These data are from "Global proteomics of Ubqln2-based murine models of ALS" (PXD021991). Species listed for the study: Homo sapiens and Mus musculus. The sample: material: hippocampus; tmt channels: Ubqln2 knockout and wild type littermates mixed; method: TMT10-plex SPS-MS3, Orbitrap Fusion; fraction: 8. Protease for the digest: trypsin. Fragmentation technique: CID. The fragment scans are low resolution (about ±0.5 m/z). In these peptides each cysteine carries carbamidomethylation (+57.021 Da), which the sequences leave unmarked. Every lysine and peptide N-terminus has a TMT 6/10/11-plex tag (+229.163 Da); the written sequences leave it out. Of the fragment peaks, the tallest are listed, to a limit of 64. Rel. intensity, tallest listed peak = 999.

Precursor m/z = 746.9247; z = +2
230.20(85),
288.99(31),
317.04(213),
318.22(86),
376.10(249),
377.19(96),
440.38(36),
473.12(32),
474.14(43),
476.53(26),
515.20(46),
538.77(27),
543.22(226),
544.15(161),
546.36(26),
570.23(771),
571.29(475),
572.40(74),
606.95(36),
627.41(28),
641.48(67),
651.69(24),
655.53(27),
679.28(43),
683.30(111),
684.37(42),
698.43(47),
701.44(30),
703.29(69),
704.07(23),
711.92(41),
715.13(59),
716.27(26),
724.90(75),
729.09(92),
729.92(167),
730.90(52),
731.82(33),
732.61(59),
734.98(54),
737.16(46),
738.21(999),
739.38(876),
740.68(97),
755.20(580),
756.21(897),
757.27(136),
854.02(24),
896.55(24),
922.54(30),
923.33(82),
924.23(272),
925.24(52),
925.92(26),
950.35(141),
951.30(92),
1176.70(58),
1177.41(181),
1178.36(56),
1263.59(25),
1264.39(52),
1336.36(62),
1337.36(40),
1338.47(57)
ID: SPEPDPAPPK (99%)
Intensity explained: 28% | Protein: Centrosomal protein of 170 kDa protein B (Cep170b, Q80U49) | Location: 843-852 | Neutral mass: 1491.835 Da | Order not shown by the fragments: P2-E3, P4-D5, P6-A7
Fragment ions: 288.99 a1, 317.04 b1, 376.10 y1, 473.12 y2, 515.20 a3, 543.22 b3, 570.23 y3, 737.16 b5-H2O, 755.20 b5, 923.33 b7, 950.35 y7, 951.30 y7+i